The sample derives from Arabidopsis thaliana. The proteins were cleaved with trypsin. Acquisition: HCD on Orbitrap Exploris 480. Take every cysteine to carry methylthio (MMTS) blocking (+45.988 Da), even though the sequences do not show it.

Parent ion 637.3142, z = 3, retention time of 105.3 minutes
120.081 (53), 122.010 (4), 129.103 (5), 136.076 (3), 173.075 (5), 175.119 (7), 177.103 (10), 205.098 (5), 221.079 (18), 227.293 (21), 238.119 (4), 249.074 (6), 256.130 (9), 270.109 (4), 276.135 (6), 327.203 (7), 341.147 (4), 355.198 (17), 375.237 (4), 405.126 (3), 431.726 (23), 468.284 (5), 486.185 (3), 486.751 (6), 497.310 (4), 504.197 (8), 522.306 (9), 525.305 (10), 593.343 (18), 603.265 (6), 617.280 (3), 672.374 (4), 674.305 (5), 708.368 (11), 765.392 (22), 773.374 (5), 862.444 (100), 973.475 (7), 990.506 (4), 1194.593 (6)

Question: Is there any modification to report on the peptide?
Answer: No, none to report.

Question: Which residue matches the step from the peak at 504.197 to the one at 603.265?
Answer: The residue mass of valine (V) is 99.068, which matches the gap of 99.068.

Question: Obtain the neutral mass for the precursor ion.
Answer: Applying (m/z − 1.00728) × 3 yields 1908.921 Da.

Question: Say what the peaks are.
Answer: 175.119 = y(1), 375.237 = y(3), 522.306 = y(4), 593.343 = y(5), 708.368 = y(6), 765.392 = y(7), 862.444 = y(8), 431.726 = y(8)^2+, 990.506 = y(9), 1194.593 = y(11), 249.074 = b(2), 504.197 = b(5), 603.265 = b(6), 773.374 = b(8), 973.475 = y(9)-17, 486.751 = y(9)-18^2+, 486.185 = b(5)-18, 221.079 = a(2), 177.103 = int. GF-28, 205.098 = int. GF, 238.119 = int. PSA-18, 256.130 = int. PSA, 270.109 = int. PGD, 276.135 = int. FQ, 341.147 = int. PGDA, 355.198 = int. PSAV, 405.126 = int. CPSA, 468.284 = int. PSAVL, 525.305 = int. PSAVLG, 120.081 = imm F

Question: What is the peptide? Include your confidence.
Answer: VCPSAVLGFQPGDAFTVR
Certainty: almost certain
Also possible: n/a

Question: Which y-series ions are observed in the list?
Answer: y1, y3, y4, y5, y6, y7, y8, y9 and y11.

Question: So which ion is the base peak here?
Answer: m/z 862.444, ion y(8), the last 8 residues (PGDAFTVR), charge 1+.